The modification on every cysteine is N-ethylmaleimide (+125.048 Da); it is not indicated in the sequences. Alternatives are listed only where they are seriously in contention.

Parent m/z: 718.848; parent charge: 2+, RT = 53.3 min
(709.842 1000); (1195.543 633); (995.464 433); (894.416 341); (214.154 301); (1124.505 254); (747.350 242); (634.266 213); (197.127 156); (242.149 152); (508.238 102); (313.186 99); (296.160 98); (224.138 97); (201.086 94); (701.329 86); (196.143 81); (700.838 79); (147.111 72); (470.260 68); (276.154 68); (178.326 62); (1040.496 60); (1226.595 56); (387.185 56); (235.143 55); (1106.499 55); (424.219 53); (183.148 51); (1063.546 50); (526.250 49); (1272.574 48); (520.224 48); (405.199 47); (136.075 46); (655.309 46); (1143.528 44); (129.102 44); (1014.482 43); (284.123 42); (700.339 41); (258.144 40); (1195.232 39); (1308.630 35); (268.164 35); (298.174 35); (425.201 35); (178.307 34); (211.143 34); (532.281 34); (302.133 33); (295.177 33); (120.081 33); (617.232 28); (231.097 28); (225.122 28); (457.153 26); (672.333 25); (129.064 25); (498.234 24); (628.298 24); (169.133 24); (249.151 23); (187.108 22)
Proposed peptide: QLAETFLNDEEK, 99%
Modified residues: none | Elemental formula: C62H97N15O24 | Intensity explained: 78% | Bonds covered: 11 of 11 | Observed mass: 1435.681 Da
Ions assigned: 120.081 -> immonium F, 129.102 -> y1-H2O, 147.111 -> y1, 201.086 -> internal AE, 214.154 -> a2, 224.138 -> b2-H2O, 225.122 -> b2-NH3, 231.097 -> internal ET, 242.149 -> b2, 258.144 -> y2-H2O, 276.154 -> y2, 284.123 -> internal AET-H2O, 295.177 -> b3-H2O, 296.160 -> b3-NH3, 302.133 -> internal AET, 313.186 -> b3, 387.185 -> y3-H2O, 405.199 -> y3, 424.219 -> b4-H2O, 425.201 -> b4-NH3, 498.234 -> y8^2, 520.224 -> y4, 526.250 -> b5-NH3, 634.266 -> y5, 672.333 -> b6-H2O, 709.842 -> parent-H2O^2, 747.350 -> y6, 894.416 -> y7, 995.464 -> y8, 1014.482 -> b9-H2O, 1106.499 -> y9-H2O, 1124.505 -> y9, 1143.528 -> b10-H2O, 1195.543 -> y10, 1272.574 -> b11-H2O, 1308.630 -> y11

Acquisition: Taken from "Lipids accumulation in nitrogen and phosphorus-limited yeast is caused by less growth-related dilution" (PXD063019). Species in the dataset: Yarrowia lipolytica and Rhodotorula toruloides. The sample: strain: IFO0880; material: cells; method: label-free data-dependent acquisition, Orbitrap Fusion Lumos. The proteins had been digested by trypsin. Fragmentation | HCD.